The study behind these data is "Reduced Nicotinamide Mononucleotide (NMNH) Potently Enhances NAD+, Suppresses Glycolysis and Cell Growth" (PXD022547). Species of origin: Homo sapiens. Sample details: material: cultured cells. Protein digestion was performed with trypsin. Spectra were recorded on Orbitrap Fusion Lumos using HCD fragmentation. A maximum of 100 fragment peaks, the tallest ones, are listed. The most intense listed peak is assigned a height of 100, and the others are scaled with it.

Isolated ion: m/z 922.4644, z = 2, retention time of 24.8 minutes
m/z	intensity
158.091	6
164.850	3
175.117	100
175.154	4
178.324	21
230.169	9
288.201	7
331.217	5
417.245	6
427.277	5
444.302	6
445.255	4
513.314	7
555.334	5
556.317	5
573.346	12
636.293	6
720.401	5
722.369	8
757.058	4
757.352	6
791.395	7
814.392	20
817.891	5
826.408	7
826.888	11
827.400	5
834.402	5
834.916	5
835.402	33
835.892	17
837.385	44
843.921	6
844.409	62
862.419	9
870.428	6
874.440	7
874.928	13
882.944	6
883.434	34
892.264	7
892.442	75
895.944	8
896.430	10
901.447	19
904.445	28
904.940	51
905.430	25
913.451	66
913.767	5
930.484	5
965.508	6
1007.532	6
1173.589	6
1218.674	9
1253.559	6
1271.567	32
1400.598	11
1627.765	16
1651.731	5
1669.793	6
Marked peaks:
y1-NH3: 158.09
y1: 175.12
intact tag: 230.17
b1: 331.22
y3-NH3: 427.28
y3: 444.30
b2: 445.26
y4-H2O: 555.33
y4-NH3: 556.32
y4: 573.35
b8++: 636.29
b4: 722.37
b10++: 757.35
b11-H2O++: 826.41
b11-NH3++: 826.89
y6-NH3: 834.40
b11++: 835.40
b5: 837.39
precursor-H2O++: 913.45
y7: 1007.53
b8-H2O: 1253.56
b8: 1271.57
b9: 1400.60
b11: 1669.79
First choice: [TMT6plex]-TNYNDRYDEIRR
Confidence: confident, 99%
Modified residues: a TMT 6/10/11-plex tag on the N-terminus | Chemical formula: C75[13C]4H123N24[15N]O26 | Matched intensity: 43% | Protein: Large ribosomal subunit protein eL8 (RPL7A, P62424) | Species: Homo sapiens